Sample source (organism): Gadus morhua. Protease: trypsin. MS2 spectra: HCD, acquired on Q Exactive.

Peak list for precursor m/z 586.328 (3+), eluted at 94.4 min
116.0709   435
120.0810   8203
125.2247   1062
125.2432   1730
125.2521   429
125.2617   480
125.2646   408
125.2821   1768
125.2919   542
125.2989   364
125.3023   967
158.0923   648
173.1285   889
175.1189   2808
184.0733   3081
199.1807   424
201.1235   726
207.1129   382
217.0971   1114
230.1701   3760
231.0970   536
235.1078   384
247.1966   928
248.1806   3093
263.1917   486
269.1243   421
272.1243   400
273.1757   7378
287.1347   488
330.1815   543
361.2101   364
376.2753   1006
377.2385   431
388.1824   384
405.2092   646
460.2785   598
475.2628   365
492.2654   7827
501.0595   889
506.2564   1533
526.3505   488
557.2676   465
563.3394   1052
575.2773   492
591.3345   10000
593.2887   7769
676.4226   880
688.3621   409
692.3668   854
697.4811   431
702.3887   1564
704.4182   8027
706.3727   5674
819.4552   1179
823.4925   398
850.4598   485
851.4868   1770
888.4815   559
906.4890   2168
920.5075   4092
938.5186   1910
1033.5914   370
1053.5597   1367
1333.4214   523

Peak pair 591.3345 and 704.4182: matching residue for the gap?
Subtraction gives 113.0837, which matches the residue mass of leucine or isoleucine (L/I) (113.0841).

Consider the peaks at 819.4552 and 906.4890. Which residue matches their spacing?
With a residue mass of 87.0320, serine (S) matches the gap of 87.0338.

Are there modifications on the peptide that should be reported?
Yes, this peptide has a TMT 6/10/11-plex tag on the N-terminus.

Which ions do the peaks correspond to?
y(1) at 175.1189, y(3) at 405.2092, y(4) at 506.2564, y(5) at 593.2887, y(6) at 706.3727, y(7) at 819.4552, y(8) at 906.4890, y(9) at 1053.5597, b(1) at 377.2385, b(2) at 492.2654, b(3) at 591.3345, b(4) at 704.4182, b(5) at 851.4868, b(6) at 938.5186, y(1)-NH3 at 158.0923, y(2)-NH3 at 287.1347, y(3)-NH3 at 388.1824, y(5)-H2O at 575.2773, y(6)-H2O at 688.3621, y(8)-H2O at 888.4815, b(6)-H2O at 920.5075, b(7)-H2O at 1033.5914, a(3) at 563.3394, a(4) at 676.4226, a(5) at 823.4925, internal SL-CO at 173.1285, internal SL at 201.1235, internal FS-CO at 207.1129, internal FS-H2O at 217.0971, internal TE at 231.0970, internal FS at 235.1078, imm(F) at 120.0810, tag ion at 230.1701

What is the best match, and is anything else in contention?
(tmt)-FDVIFSLLSTTER
ID confidence: 99%

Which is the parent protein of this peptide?
26S proteasome non-ATPase regulatory subunit 5 (A0A8C4ZMC8), residues 46 to 58.

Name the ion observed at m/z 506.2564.
The signal at m/z 506.2564 corresponds to y(4), namely the last 4 residues (TTER), charge 1+.

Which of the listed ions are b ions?
b1, b2, b3, b4, b5 and b6.